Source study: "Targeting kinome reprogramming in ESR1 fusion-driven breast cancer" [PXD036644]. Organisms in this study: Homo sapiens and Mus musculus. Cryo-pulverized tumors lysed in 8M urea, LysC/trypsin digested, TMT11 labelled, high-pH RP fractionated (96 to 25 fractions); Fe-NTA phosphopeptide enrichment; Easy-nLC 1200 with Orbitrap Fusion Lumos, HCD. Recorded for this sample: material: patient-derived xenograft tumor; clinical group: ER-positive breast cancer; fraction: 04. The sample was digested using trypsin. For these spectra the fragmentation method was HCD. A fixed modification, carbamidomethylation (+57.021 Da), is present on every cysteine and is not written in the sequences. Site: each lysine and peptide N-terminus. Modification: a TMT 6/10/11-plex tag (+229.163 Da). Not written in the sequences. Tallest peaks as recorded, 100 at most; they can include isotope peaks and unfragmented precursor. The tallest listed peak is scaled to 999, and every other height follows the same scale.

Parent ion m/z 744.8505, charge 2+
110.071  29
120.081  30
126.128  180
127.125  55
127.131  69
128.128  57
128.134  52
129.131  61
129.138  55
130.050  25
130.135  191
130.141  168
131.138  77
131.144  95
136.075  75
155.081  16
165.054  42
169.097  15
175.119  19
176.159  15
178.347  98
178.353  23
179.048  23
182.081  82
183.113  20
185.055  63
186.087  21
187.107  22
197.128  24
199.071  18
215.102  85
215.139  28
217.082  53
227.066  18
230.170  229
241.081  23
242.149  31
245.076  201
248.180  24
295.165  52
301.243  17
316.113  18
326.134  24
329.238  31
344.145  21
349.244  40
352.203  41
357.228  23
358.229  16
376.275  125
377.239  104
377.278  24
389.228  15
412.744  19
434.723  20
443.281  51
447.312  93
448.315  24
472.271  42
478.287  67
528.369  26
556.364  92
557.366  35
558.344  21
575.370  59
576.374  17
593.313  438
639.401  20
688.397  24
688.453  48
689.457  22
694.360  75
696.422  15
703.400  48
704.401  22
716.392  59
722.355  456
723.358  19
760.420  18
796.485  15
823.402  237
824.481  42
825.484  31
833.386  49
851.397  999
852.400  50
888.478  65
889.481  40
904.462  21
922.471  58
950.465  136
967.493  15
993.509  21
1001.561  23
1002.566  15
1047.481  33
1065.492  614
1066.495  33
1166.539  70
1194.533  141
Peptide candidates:
1. FTDEEVDELY, 99%
Monoisotopic mass: 1487.6871 Da
Precursor mass error: -0.4 ppm
Intensity explained: 75%
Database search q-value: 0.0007
Neutral mass: 1487.686 Da
Order taken from the database: none
Peak identities: 120.081 is F immonium; 126.128 is tag reporter; 127.125 is tag reporter; 127.131 is tag reporter; 128.128 is tag reporter; 128.134 is tag reporter; 129.131 is tag reporter; 129.138 is tag reporter; 130.135 is tag reporter; 130.141 is tag reporter; 131.138 is tag reporter; 131.144 is tag reporter; 136.075 is Y immonium; 182.081 is y1+; 187.107 is internal VD-CO; 199.071 is internal TD-H2O; 215.102 is internal VD; 217.082 is internal TD; 227.066 is internal DE-H2O; 230.170 is whole tag; 245.076 is internal DE; 295.165 is y2+; 326.134 is internal EVD-H2O; 344.145 is internal EVD; 349.244 is a1+; 377.239 is b1+; 478.287 is b2+; 593.313 is b3+; 694.360 is a4+; 722.355 is b4+; 723.358 is b4+ iso1; 823.402 is a5+; 833.386 is b5-H2O+; 851.397 is b5+; 852.400 is b5+ iso1; 922.471 is a6+; 950.465 is b6+; 1047.481 is b7-H2O+; 1065.492 is b7+; 1066.495 is b7+ iso1; 1166.539 is a8+; 1194.533 is b8+